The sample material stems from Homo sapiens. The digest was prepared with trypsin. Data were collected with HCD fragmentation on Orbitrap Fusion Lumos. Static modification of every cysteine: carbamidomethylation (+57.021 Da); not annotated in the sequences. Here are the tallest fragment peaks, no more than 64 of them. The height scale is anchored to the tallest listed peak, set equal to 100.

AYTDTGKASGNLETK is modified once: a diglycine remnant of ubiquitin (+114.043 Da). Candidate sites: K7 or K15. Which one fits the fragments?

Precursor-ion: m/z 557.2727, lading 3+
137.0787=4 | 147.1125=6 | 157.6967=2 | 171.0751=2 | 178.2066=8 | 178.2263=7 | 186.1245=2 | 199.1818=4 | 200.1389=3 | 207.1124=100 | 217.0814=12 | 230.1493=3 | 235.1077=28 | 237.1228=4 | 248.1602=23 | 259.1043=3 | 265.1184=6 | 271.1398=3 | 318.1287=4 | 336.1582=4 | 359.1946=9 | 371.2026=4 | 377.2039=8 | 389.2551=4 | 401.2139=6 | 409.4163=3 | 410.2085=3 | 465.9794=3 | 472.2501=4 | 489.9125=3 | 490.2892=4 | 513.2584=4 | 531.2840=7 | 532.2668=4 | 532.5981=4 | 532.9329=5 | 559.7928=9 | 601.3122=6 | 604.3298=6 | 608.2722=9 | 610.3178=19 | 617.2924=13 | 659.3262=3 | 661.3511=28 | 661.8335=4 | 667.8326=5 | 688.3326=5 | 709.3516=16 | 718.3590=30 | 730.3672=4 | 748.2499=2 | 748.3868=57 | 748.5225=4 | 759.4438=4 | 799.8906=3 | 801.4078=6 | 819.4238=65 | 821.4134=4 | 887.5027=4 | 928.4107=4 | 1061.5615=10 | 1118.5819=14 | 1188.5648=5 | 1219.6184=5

The peptide is AYTDTGK[GG]ASGNLETK, with the modification on K7. The observation of y6 at 661.3511, y7 at 748.3868 and y8 at 819.4238 is consistent with K7 and inconsistent with K15.

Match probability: 0.99
Matched peaks:
mz,ion
147.1125,y1
248.1602,y2
377.2039,y3
490.2892,y4
604.3298,y5
661.3511,y6
748.3868,y7
819.4238,y8
410.2085,y8++
1061.5615,y9
531.2840,y9++
1118.5819,y10
559.7928,y10++
1219.6184,y11
610.3178,y11++
667.8326,y12++
718.3590,y13++
799.8906,y14++
235.1077,b2
336.1582,b3
230.1493,y2-H2O
359.1946,y3-H2O
730.3672,y7-H2O
801.4078,y8-H2O
401.2139,y8-H2O++
601.3122,y11-H2O++
659.3262,y12-NH3++
709.3516,y13-H2O++
207.1124,a2
217.0814,int(TD)
237.1228,int(YT-CO)
259.1043,int(SGN)
265.1184,int(YT)
318.1287,int(TDT)
371.2026,int(GK[GG]A)
472.2501,int(TGK[GG]A)